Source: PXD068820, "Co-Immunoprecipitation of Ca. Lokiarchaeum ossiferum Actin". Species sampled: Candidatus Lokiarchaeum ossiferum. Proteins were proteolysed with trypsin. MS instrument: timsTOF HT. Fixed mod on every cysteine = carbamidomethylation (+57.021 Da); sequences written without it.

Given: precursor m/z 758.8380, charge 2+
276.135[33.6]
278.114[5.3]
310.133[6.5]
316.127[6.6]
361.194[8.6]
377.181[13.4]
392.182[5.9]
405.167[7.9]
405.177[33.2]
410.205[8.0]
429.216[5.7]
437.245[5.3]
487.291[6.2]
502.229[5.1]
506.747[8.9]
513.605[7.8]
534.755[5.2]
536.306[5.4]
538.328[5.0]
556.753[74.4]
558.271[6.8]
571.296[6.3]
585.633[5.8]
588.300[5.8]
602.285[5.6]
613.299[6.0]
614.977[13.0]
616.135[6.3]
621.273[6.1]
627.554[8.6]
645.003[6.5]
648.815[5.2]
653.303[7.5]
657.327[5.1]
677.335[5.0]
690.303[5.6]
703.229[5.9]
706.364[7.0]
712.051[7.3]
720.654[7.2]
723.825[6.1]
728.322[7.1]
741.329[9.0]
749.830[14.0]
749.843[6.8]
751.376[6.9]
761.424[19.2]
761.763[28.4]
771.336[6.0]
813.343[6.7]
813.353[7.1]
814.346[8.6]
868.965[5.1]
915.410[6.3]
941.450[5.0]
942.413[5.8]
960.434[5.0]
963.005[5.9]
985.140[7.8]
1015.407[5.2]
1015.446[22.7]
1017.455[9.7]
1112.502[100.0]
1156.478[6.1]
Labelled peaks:
- b3, 276.14
- y2, 361.19
- a4, 377.18
- b4, 405.18
- b5, 502.23
- y9 2+, 556.75
- y10 2+, 621.27
- precursor-H2O 2+, 749.83
- y6, 813.35
- y8, 1015.45
- y9, 1112.50
- b11, 1156.48
Plausible peptides:
1. FGAEPTTSSYDWR (prob. 90%)
Modified residues: none
Elemental formula: C68H93N17O23
Mass error: -1.0 ppm
Intensity explained: 46%
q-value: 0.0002
Neutral mass: 1515.661 Da